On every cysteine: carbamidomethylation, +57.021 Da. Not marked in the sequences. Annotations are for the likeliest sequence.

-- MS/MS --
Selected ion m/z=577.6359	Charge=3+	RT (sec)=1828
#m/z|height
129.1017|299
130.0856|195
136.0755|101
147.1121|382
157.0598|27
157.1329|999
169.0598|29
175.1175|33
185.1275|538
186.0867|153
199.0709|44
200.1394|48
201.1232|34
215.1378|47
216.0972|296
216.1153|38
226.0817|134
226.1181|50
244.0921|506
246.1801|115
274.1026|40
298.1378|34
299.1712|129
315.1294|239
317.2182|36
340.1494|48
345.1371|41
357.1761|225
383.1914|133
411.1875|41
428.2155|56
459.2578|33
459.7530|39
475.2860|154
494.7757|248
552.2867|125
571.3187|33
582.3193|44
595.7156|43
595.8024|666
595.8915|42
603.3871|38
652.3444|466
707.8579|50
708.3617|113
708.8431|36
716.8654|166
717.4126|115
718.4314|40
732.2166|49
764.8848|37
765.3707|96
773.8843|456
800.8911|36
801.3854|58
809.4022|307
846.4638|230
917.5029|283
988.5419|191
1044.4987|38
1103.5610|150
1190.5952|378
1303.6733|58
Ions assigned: 129.1017 [y1-H2O], 130.0856 [y1-NH3], 147.1121 [y1], 157.0598 [b1], 157.1329 [AI-CO internal], 185.1275 [AI internal], 201.1232 [LS internal], 216.0972 [a2], 226.0817 [b2-H2O], 244.0921 [b2], 315.1294 [b3], 411.1875 [b4-NH3], 428.2155 [b4], 494.7757 [y9^2], 552.2867 [y10^2], 595.8024 [y11^2], 652.3444 [y12^2], 988.5419 [y9], 1103.5610 [y10], 1190.5952 [y11], 1303.6733 [y12]
Candidate: (ac)-NSAILSDPSVFSPLNK (unlikely)
Measured neutral mass: 1729.886 Da

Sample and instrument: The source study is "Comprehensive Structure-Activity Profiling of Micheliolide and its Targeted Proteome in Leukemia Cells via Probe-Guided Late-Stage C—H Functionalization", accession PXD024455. The sample was obtained from Homo sapiens. Recorded for this sample: strain: M9-ENL1; material: cell lysate; extract: neutravidin pull-down with biotinylated micheliolide probe. The proteins were cleaved with trypsin. Fragmentation by HCD; spectra measured on Q Exactive Plus.